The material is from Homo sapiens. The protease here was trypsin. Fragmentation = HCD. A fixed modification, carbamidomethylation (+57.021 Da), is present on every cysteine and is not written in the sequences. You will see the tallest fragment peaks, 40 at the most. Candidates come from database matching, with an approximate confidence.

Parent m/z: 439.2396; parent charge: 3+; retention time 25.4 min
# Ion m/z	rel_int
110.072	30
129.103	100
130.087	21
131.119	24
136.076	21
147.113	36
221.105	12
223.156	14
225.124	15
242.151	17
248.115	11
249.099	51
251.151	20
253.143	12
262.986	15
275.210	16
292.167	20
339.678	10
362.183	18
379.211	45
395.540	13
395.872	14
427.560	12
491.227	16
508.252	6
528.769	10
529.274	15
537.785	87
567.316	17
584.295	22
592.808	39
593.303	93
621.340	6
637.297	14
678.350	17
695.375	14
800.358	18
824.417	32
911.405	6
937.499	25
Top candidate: IQHLEQEYKK 0.99
Modifications: none
Precursor error: +2.9 ppm
Explained intensity: 75%
Protein match: Synaptonemal complex protein 1 (SYCP1, Q15431)
Position in protein: 250-259
Species: Homo sapiens
Order not fixed by the main ion series: I1-Q2, E7-Y8
Ions assigned: 110.072 H immonium, 129.103 y1-H2O, 130.087 y1-NH3, 136.076 Y immonium, 147.113 y1, 223.156 int. HL-CO, 225.124 b2-NH3, 242.151 b2, 251.151 int. HL, 275.210 y2, 292.167 int. YK, 339.678 y5-NH3^2, 362.183 b3-NH3, 379.211 b3, 508.252 int. QHLE, 529.274 y8-NH3^2, 537.785 y8^2, 567.316 y4, 592.808 y9-H2O^2, 593.303 y9-NH3^2, 621.340 b5, 678.350 y5-NH3, 695.375 y5, 824.417 y6, 937.499 y7